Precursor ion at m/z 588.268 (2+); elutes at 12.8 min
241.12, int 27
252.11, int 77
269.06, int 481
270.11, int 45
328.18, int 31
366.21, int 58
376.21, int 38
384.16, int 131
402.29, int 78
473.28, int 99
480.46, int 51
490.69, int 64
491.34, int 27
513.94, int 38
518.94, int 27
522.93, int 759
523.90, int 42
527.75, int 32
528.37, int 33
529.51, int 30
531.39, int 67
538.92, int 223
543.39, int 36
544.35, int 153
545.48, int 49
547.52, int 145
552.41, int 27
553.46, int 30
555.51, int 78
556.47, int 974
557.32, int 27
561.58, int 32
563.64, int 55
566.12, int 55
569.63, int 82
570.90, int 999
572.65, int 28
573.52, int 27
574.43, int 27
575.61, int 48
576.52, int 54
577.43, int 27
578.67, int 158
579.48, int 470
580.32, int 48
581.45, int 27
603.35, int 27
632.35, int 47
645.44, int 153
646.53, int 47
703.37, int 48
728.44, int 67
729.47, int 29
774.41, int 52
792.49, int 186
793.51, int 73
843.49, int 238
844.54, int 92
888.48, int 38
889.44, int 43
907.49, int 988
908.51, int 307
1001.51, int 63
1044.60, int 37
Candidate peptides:
1. MHDM[Oxidation]TAANLR [99%]
Formula: C46H78N16O16S2
Calculated mass: 1174.5223 Da
Cleavages seen: 9 of 9
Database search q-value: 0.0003
Neutral mass: 1174.521 Da
Order not fixed by the main ion series: none
Assignments:
907.49 → y8
522.93 → y9^2+
269.06 → b2
579.48 → precursor-H2O^2+
908.51 → y8 13C
792.49 → y7
544.35 → y5
645.44 → y6
384.16 → b3
473.28 → y4
402.29 → y3
793.51 → y7 13C
1001.51 → b9
366.21 → b3-H2O
545.48 → y5 13C
703.37 → b6
632.35 → b5
646.53 → y6 13C
889.44 → y8-H2O
888.48 → b8
1044.60 → y9
241.12 → a2

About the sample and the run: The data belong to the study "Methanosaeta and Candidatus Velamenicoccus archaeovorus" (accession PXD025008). Experimental condition: run type: fraction series; organism: Methanosaeta and Candidatus Velamenicoccus archaeovorus (enrichment culture); material: cells; medium: methanogenic medium with limonene as carbon source; fraction: gel slice 10. The proteins underwent trypsin digestion. Fragmentation was carried out by CID, with LTQ Orbitrap Velos as the instrument. Expect fragment mass errors of up to 0.5 m/z.